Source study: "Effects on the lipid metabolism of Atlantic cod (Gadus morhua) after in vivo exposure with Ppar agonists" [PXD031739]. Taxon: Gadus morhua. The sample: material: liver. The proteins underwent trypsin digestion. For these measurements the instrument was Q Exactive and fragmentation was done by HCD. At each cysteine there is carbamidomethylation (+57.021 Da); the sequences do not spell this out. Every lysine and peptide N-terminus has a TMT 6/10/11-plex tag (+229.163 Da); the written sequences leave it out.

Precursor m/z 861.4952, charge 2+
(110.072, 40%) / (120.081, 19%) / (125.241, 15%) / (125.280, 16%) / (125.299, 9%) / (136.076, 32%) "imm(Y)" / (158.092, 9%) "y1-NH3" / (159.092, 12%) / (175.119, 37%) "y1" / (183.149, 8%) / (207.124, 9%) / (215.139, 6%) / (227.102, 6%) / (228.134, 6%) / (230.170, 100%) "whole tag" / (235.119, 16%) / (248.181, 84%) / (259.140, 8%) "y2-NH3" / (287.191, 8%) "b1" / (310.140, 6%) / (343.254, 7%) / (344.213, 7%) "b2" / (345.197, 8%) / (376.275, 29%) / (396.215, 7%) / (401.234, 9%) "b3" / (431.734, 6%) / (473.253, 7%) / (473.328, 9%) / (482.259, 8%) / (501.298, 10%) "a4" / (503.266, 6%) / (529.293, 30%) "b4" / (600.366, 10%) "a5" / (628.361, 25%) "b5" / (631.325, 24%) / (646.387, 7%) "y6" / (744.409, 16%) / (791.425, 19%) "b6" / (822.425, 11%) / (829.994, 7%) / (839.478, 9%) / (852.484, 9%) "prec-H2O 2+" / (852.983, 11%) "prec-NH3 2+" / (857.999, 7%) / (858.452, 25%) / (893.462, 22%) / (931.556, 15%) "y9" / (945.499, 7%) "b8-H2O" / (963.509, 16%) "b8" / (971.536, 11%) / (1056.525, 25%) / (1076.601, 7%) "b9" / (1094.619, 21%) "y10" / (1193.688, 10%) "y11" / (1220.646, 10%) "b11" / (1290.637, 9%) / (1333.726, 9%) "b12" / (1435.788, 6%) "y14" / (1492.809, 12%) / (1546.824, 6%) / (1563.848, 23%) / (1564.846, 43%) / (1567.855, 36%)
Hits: {"GGGQVYATLSGLLTR": "almost certain"}
Modifications: only the fixed ones
Calculated mass: 1720.9675 Da
Matched intensity: 41%
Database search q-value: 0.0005
Source protein: Proteasome subunit beta (psmb9a, A0A8C5F596)
Residues: 124-138
Neutral mass: 1720.976 Da
Residues whose order the peaks leave open: A7-T8, S10-G11, L13-T14